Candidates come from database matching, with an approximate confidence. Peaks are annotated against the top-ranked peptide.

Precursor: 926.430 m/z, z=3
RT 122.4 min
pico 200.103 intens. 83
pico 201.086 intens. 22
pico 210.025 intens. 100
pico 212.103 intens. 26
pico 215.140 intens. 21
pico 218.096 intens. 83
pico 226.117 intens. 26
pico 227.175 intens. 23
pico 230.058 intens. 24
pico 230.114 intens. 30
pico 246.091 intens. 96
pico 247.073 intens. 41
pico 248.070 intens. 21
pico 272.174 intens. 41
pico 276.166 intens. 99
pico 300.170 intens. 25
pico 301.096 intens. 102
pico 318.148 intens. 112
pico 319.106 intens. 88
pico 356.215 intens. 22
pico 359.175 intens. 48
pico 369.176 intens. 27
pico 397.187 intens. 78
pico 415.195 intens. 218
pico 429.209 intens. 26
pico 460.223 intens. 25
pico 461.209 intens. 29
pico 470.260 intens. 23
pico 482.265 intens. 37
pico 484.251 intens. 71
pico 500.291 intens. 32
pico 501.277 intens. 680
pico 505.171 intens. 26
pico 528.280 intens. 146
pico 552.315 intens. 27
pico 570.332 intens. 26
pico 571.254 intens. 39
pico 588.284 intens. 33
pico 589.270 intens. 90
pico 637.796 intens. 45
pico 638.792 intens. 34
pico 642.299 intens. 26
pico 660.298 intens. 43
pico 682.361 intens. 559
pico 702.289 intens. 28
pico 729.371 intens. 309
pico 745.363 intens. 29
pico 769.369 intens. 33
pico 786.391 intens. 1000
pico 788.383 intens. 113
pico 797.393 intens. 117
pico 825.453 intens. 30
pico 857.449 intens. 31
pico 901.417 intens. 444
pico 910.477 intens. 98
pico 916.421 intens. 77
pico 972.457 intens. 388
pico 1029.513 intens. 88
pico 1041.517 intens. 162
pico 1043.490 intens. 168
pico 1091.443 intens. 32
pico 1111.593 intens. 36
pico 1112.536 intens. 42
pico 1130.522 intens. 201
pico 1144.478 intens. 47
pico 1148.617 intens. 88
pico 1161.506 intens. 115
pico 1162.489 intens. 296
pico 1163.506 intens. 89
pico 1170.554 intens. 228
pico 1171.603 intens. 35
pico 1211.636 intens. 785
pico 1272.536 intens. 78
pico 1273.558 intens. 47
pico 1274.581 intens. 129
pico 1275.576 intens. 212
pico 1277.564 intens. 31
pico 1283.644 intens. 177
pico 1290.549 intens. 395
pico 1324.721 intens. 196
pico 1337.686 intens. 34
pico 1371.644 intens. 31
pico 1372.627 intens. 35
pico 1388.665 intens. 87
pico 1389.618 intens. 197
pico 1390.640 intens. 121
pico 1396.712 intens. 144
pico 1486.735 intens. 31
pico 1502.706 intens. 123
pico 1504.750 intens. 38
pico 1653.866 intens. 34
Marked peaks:
y7	786.39
y4	501.28
y8	901.42
y12	1290.55
y9	972.46
y6	729.37
b12	1162.49
b13	1275.58
y11	1130.52
y13	1389.62
y10	1043.49
y14	1502.71
int C(+57.02)SA-H2O	301.10
y2	276.17
b6	589.27
int C(+57.02)SA	319.11
b14	1388.67
int AQ	200.10
y12-H2O	1272.54
y4-NH3	484.25
b12-H2O	1144.48
b7	660.30
b2	247.07
b6-H2O	571.25
y7-NH3	769.37
b11	1091.44
b14-NH3	1371.64
int QT	230.11
b4	461.21
int QT-H2O	212.10
int PQ	226.12
b7-H2O	642.30
int LVC(+57.02)S	460.22
int C(+57.02)S-H2O	230.06
int IL	227.18
int IT	215.14
int C(+57.02)S	248.07
Suggested sequence: N(+0.98)MITGAAQMDGAILVC(+57.02)SAADGPMPQTR
Conf.: outside chance
Alternatives: NMITGAAQMDGAILVC(+57.02)SAADGPMPQTR via the M+1 peak [outside chance]
Deamidation and a 13C precursor both add about 1 Da.
Precursor neutral mass: 2776.268 Da

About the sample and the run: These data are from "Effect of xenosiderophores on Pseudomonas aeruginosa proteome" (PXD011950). Sample from Pseudomonas aeruginosa PAO1. Sample conditions: strain: PAO1; material: cell lysate; medium: iron-starvation medium. Proteins were subjected to digestion with trypsin. The measurements were made on Q Exactive.